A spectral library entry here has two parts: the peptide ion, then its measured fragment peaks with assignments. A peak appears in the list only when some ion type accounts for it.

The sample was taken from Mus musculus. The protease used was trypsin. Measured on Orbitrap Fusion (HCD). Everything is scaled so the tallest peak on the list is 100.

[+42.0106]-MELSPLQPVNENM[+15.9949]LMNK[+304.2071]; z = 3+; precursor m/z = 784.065
[
101.0712 ... 12.7 <imm(Q)>
102.0552 ... 18.4 <imm(E)>
146.0636 ... 11.5 <a1>
174.0587 ... 23.3 <b1>
298.1759 ... 9.4 <internal-LSP>
303.1019 ... 46.0 <b2>
305.2153 ... 15.8 <intact tag>
311.1719 ... 13.2 <internal-PVN>
339.2034 ... 23.0 <internal-PLQ>
416.1865 ... 18.8 <b3>
451.3215 ... 100.0 <y1>
503.2171 ... 9.5 <b4>
565.3662 ... 25.5 <y2>
696.4052 ... 21.8 <y3>
809.4904 ... 21.7 <y4>
]
Reliability: 99%